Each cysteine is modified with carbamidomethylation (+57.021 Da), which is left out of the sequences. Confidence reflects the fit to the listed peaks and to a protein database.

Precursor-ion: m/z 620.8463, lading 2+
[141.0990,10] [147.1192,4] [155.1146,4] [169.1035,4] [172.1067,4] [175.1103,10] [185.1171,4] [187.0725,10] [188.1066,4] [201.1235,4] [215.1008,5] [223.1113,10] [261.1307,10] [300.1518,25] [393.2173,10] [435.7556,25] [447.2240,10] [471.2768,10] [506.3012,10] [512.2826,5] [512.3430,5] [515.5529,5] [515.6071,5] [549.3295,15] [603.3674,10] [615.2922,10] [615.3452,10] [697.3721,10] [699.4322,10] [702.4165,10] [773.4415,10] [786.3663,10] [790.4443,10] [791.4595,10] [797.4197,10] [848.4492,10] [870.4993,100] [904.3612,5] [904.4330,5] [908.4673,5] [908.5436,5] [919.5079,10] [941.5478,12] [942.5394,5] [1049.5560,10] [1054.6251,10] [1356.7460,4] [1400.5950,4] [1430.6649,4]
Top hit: GELAPAVDILSR
Estimated confidence: 90%
Mods: none; Chemical formula: C54H93N15O18; Calculated monoisotopic mass: 1239.6823 Da; Precursor mass error: -3.4 ppm; Cleavages seen: 5 of 11; Measured neutral mass: 1239.678 Da
Interpreted peaks: 187.0725 [b2+] | 201.1235 [internal LS] | 215.1008 [internal VD] | 300.1518 [b3+] | 435.7556 [y8++] | 471.2768 [y9++] | 702.4165 [y6+] | 773.4415 [y7+] | 848.4492 [b9-H2O+] | 870.4993 [y8+] | 941.5478 [y9+] | 1054.6251 [y10+]

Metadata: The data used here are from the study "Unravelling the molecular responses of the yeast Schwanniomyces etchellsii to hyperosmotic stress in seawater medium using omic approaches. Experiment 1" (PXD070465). enzyme=trypsin. The spectra were recorded on TripleTOF 6600+.